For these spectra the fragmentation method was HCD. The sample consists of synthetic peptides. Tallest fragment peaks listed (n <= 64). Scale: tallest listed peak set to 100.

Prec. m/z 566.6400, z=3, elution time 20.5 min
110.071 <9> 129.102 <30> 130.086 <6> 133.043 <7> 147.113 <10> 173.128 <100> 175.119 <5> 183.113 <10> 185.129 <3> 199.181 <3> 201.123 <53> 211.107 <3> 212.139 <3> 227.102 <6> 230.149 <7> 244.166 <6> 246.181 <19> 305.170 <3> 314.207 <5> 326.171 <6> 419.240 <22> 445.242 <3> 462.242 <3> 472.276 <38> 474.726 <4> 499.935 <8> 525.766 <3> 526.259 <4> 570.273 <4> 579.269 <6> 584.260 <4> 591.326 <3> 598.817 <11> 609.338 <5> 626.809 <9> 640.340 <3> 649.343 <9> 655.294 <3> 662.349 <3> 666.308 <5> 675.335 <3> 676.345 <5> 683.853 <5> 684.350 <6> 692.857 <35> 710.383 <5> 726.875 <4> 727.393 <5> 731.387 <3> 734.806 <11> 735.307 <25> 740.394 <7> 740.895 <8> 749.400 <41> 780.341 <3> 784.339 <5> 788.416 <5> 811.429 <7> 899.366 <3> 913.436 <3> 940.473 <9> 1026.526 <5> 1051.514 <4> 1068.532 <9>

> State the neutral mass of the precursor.
The expression (m/z − 1.00728) × 3 evaluates to 1696.898 Da.

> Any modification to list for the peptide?
No, none to report.

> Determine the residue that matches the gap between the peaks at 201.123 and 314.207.
The gap is 113.084, which matches leucine or isoleucine (L/I), residue mass 113.084.

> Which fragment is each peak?
110.071 imm H, 129.102 y1-H2O, 130.086 y1-NH3, 147.113 y1, 173.128 a2, 183.113 b2-H2O, 201.123 b2, 212.139 int. TK-H2O, 227.102 int. PE, 230.149 int. TK, 246.181 y2, 305.170 y5²⁺, 314.207 b3, 326.171 int. PEV, 445.242 int. STKQ, 462.242 y12³⁺, 472.276 y4, 499.935 y13³⁺, 525.766 y9-H2O²⁺, 526.259 y9-NH3²⁺, 591.326 y5-H2O, 598.817 y10²⁺, 609.338 y5, 640.340 y11-H2O²⁺, 649.343 y11²⁺, 662.349 b12²⁺, 683.853 y12-H2O²⁺, 684.350 y12-NH3²⁺, 692.857 y12²⁺, 710.383 y6, 726.875 b13²⁺, 740.394 y13-H2O²⁺, 740.895 y13-H2O²⁺ M+1, 749.400 y13²⁺, 811.429 y7, 940.473 y8, 1051.514 y9-NH3, 1068.532 y9

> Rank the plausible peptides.
  SLLSTKQETTHPEVK (confidence 99%)